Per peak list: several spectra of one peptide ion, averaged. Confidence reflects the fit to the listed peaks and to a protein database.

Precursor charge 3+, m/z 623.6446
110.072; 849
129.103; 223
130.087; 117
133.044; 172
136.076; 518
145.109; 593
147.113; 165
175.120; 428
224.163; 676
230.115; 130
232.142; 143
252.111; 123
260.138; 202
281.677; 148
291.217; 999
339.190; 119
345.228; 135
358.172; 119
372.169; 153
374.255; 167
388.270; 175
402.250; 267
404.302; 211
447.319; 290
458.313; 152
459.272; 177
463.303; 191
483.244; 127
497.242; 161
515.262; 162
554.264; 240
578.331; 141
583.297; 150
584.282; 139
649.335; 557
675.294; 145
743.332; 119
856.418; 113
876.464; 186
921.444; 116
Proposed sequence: [iTRAQ4plex]-SVHDC[Carbamidomethyl]IHNIPFTER (very strong)
Modifications: an iTRAQ 4-plex tag on the N-terminus and carbamidomethylation on C5
Calculated mass: 1867.9121 Da
Cleavages seen: 8 of 13
Residues whose order the peaks leave open: V2-D4, P10-E13
Ions assigned: 175.120 is y1; 649.335 is y5; 876.464 is y7; 232.142 is b1; 583.297 is b4; 743.332 is b5; 372.169 is b5++; 856.418 is b6; 497.242 is b7++; 554.264 is b8++; 110.072 is imm. H; 133.044 is imm. C(cam); 145.109 is intact tag

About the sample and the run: organism=Plasmodium falciparum. Fragmentation was carried out by HCD.